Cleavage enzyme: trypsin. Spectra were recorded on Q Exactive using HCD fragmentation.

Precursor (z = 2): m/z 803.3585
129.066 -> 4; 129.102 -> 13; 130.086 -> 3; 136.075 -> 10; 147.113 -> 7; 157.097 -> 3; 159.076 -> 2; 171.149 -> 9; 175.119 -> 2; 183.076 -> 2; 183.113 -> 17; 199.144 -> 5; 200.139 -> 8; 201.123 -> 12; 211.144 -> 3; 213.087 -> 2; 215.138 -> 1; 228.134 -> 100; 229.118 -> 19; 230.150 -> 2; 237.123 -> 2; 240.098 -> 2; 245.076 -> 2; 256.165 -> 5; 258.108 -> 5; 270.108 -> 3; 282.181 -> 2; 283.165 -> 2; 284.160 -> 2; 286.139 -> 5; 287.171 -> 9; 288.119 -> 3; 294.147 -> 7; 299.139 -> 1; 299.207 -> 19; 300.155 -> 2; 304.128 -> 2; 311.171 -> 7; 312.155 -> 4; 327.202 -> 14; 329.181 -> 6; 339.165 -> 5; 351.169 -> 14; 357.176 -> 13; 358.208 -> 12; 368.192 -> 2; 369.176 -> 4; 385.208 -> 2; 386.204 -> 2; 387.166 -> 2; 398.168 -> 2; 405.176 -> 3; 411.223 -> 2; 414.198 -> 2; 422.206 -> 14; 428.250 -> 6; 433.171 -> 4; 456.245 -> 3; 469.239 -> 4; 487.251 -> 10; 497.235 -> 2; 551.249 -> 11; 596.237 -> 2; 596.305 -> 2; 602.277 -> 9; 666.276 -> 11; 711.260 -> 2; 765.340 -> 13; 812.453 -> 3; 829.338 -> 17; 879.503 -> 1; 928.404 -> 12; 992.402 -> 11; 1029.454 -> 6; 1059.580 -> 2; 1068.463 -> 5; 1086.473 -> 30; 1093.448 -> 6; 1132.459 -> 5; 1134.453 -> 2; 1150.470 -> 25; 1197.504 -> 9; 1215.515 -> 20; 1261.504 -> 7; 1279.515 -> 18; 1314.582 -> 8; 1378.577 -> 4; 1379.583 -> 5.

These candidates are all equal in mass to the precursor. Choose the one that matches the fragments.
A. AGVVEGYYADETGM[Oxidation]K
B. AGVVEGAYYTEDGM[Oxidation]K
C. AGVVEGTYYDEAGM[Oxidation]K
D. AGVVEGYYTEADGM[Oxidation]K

Candidate C. b and y ions matched in the spectrum: 11 for A, 11 for B, 16 for C and 12 for D.

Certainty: 99%
Identified fragments: {"228.134": "b(3)", "1086.473": "y(10)-64", "1150.470": "y(10)", "1215.515": "y(11)-64", "229.118": "int VE", "299.207": "a(4)", "1279.515": "y(11)", "829.338": "y(7)", "327.202": "b(4)", "422.206": "y(4)", "351.169": "y(3)", "129.102": "y(1)-18", "765.340": "y(7)-64", "928.404": "y(8)-64", "201.123": "int VE-28", "358.208": "y(4)-64", "666.276": "y(6)", "992.402": "y(8)", "551.249": "y(5)", "487.251": "y(5)-64", "136.075": "imm(Y)", "171.149": "int VV-28", "602.277": "y(6)-64", "287.171": "y(3)-64", "200.139": "a(3)", "1314.582": "y(12)-64", "1261.504": "y(11)-18", "294.147": "y(2)", "147.113": "y(1)", "1029.454": "y(9)-64", "1093.448": "y(9)", "428.250": "a(5)", "286.139": "int VEG", "1132.459": "y(10)-18", "256.165": "int GVV", "258.108": "int EAG", "199.144": "int VV", "1379.583": "y(12) 13C", "129.066": "b(2)", "1378.577": "y(12)", "456.245": "b(5)", "405.176": "y(4)-17", "157.097": "int GV", "130.086": "y(1)-17", "288.119": "int EGT", "270.108": "int EGT-18", "596.305": "b(7)-18", "385.208": "int GVVE", "230.150": "y(2)-64", "245.076": "int DE", "159.076": "int GT", "240.098": "int EAG-18"}